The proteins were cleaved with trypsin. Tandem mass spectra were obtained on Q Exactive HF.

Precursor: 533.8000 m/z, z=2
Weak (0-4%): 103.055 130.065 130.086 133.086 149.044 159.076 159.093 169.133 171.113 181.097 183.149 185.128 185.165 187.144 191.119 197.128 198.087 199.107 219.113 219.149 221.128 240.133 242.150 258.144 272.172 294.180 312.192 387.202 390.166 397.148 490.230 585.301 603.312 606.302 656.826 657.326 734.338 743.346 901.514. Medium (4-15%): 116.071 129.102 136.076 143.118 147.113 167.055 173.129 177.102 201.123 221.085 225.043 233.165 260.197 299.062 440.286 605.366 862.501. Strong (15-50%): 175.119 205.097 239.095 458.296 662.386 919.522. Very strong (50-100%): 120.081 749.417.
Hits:
- FGISGFPTLK - secure
Mods: none | Formula: C52H79N11O13 | Theoretical neutral mass: 1065.5859 Da | Intensity explained: 71% | Backbone bonds with an ion: 8 of 9 | Protein match: protein disulfide-isomerase (PDIL2-1, A0A2B4T1J6) | Residues: 88-97 | Taxon: Stylophora pistillata | Order not fixed by the main ion series: P7-T8
Interpreted peaks: 147.113 (y1); 260.197 (y2); 458.296 (y4); 605.366 (y5); 662.386 (y6); 749.417 (y7); 862.501 (y8); 919.522 (y9); 205.097 (b2); 129.102 (y1-H2O); 130.086 (y1-NH3); 440.286 (y4-H2O); 294.180 (y5-H2O++); 901.514 (y9-H2O); 387.202 (b4-H2O); 177.102 (a2); 143.118 (int. GI-CO); 171.113 (int. GI); 173.129 (int. IS-CO); 181.097 (int. PT-H2O); 199.107 (int. PT); 201.123 (int. IS); 240.133 (int. GIS-H2O); 258.144 (int. GIS); 312.192 (int. PTL); 120.081 (imm(F))